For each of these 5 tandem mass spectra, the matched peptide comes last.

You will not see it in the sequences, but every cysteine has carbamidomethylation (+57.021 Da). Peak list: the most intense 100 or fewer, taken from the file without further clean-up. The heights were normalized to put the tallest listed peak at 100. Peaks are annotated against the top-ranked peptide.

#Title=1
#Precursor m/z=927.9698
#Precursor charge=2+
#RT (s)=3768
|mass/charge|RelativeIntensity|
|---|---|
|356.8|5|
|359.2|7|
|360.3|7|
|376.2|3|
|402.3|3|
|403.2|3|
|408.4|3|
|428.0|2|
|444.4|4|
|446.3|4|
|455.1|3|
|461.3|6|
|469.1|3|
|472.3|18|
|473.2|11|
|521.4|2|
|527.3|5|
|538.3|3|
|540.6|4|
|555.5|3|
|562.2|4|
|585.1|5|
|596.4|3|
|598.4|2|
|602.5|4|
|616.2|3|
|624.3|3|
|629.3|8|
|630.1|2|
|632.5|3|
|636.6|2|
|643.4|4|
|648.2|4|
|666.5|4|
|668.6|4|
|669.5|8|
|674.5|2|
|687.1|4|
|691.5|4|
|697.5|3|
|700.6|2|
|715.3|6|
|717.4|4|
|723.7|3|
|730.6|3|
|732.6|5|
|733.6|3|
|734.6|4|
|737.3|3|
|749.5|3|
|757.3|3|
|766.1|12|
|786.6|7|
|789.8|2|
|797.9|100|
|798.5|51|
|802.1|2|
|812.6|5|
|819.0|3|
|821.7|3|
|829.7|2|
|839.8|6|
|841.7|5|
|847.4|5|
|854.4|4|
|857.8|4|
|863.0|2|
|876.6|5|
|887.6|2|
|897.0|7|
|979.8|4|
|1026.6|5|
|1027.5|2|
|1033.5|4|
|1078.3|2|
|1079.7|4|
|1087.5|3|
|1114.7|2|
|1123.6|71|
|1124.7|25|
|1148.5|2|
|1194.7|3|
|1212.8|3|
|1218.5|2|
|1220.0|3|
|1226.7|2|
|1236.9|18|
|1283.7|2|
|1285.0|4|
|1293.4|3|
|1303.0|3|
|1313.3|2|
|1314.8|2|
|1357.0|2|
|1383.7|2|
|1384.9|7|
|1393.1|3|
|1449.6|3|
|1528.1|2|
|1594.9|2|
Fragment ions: b4-NH3 455.1 | y4 461.3 | b4 472.3 | y6 691.5 | b6-NH3 715.3 | y14²⁺ 797.9 | y9 1026.6 | y9 M+1 1027.5 | y10 1123.6 | y10 M+1 1124.7 | y11 1236.9 | y12 1383.7 | y14 1594.9
Match: LFPNM(+15.99)LPSTFETQSVK (0.99)
Modified residues: oxidation on M5
Theoretical neutral mass: 1853.9233 Da

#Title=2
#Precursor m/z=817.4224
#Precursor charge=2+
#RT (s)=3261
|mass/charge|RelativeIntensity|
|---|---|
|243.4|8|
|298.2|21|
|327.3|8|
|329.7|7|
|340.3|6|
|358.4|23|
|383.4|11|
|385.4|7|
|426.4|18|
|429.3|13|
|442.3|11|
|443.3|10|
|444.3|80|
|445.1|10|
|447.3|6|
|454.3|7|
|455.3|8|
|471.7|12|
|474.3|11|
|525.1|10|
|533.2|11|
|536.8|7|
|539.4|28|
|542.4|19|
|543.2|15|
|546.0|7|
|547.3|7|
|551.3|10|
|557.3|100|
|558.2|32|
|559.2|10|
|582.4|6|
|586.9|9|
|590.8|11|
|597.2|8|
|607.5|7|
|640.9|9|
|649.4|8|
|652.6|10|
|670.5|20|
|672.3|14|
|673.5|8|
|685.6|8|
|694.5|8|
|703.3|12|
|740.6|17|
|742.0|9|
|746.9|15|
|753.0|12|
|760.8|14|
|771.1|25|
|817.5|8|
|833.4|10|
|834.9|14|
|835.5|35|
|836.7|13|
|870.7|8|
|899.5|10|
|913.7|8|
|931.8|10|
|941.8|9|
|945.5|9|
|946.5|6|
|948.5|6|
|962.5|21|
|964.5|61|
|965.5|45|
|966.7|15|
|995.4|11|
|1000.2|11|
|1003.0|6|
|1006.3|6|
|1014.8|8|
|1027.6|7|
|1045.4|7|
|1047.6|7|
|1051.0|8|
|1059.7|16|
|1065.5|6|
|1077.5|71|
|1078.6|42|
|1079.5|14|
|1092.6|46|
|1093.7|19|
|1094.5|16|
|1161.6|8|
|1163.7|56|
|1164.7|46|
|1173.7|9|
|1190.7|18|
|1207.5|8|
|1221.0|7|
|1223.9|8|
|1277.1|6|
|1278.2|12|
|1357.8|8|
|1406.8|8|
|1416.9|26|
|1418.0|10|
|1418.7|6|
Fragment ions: b3-H2O 340.3 | b3 358.4 | y4 444.3 | b4-NH3 454.3 | y5-H2O or b9²⁺ 539.4 | b5 542.4 | y5 557.3 | y5 M+1 558.2 | y10²⁺ 582.4 | b6 670.5 | y7 835.5 | y7 M+1 836.7 | b8-NH3 945.5 | b8 962.5 | y8 964.5 | y8 M+1 965.5 | b9 1077.5 | b9 M+1 1078.6 | y9 1092.6 | y9 M+1 1093.7 | y10 1163.7 | y10 M+1 1164.7 | b10-NH3 1173.7 | b10 1190.7 | b12 1416.9 | b12 M+1 1418.0
Match: DLEIAKEYDLPEAK (0.99)
Modified residues: none
Theoretical neutral mass: 1632.8247 Da

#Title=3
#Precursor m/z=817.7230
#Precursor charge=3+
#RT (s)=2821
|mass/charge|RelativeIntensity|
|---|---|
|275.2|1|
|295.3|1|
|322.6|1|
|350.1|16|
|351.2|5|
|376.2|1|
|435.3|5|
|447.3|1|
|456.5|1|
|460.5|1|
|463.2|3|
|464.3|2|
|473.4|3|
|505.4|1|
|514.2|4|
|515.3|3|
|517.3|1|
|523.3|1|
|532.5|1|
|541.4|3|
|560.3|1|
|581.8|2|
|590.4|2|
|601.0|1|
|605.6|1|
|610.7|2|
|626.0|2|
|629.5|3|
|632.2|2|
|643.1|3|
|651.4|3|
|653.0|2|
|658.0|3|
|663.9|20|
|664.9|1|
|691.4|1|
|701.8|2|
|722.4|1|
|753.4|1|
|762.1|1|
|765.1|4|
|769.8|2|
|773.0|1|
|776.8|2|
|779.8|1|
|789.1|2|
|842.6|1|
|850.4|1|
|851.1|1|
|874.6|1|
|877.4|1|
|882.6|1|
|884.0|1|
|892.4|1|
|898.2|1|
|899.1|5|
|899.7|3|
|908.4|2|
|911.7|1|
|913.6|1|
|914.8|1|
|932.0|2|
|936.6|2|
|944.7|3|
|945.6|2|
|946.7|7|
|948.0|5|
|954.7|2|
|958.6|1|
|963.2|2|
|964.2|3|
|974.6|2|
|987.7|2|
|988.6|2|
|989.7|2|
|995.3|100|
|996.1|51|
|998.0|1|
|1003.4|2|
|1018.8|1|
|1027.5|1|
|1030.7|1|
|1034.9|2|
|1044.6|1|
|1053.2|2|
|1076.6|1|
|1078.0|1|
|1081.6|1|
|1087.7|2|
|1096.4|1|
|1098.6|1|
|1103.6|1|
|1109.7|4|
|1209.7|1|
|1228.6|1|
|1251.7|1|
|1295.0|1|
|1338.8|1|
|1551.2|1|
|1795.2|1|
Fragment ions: b3 350.1 | b3 M+1 351.2 | b4 463.2 | y9²⁺ 541.4 | y17³⁺ 663.9 | y16²⁺ 946.7 | y17²⁺ 995.3 | b18²⁺ 1053.2
Match: SFDIPPPPM(+15.99)DEKHPYYSSISK (0.99)
Modified residues: oxidation on M9
Theoretical neutral mass: 2450.1464 Da

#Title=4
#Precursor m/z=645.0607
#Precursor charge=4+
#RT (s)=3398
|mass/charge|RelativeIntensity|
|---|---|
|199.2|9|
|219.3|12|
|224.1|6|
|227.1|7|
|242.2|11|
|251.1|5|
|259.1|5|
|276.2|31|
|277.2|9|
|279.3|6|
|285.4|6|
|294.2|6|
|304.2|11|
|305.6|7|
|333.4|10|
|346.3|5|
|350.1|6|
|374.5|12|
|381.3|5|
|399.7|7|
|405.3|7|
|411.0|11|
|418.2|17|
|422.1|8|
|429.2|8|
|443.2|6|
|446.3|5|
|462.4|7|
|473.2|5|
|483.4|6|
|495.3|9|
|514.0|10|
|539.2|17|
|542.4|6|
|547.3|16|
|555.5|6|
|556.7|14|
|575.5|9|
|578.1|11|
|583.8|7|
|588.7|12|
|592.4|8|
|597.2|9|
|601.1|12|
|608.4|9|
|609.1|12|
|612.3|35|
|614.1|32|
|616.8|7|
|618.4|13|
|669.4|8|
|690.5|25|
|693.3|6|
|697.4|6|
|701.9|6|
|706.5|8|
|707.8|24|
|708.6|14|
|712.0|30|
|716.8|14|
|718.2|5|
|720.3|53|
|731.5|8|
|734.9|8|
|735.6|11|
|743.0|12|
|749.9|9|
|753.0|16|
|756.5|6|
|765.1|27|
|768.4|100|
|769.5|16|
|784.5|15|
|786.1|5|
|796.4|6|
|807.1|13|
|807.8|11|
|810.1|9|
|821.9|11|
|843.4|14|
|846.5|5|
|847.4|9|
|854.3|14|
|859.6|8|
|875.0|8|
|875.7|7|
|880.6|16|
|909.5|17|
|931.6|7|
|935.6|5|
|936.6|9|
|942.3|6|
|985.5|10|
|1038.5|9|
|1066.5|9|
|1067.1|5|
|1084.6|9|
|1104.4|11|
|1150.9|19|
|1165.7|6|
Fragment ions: b2 276.2 | y3 374.5 | y7²⁺ 411.0 | b4 446.3 | y10²⁺ or b5-H2O 575.5 | y5 608.4 | y12²⁺ 669.4 | y13²⁺ 720.3 | y21³⁺ 768.4 | y15²⁺ 843.4 | b18²⁺ 985.5 | y19²⁺ 1066.5
Match: DCGIM(+15.99)DGKM(+15.99)VTSTDVDIVFSKVK (0.99)
Modified residues: oxidation on M5 and oxidation on M9
Theoretical neutral mass: 2576.2172 Da
Species: Sus scrofa

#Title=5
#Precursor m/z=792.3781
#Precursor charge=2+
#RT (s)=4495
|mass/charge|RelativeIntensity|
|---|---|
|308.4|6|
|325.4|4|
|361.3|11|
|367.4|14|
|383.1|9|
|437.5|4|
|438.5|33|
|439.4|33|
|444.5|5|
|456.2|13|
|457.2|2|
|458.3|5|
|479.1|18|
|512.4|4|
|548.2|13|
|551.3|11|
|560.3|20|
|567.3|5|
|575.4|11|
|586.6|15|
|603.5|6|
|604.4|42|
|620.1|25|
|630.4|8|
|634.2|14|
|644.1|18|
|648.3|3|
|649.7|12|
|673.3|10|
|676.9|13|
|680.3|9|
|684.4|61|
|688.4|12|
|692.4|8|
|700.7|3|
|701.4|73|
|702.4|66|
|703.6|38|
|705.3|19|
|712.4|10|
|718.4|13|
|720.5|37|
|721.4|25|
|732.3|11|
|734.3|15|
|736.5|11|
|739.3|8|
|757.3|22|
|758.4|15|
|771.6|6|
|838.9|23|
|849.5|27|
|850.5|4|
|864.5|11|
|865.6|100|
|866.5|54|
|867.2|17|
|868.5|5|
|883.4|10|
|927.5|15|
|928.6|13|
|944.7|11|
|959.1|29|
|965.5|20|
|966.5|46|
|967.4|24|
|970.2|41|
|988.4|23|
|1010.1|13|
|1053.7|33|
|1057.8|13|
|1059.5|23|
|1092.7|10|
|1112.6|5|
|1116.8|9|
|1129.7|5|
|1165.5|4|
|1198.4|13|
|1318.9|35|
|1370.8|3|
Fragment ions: b4-H2O 325.4 | y2 361.3 | b5 456.2 | b5 M+1 457.2 | y3-NH3 458.3 | y4 604.4 | y11²⁺ 700.7 | y5 701.4 | b7 720.5 | y6 864.5 | b8-H2O 865.6 | b8-H2O M+1 866.5 | b8 883.4 | y7 965.5
Match: (+42.01)-AAGTLYTYPENWR (0.85)
Modified residues: acetylation on the N-terminus
Theoretical neutral mass: 1582.7416 Da

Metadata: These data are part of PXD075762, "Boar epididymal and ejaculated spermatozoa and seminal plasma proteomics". The analysed material came from Sus scrofa domesticus. Digestion was done with trypsin. MS instrument: LTQ Orbitrap Velos | fragmentation: CID. MS2 resolution: low (0.5 m/z tolerance).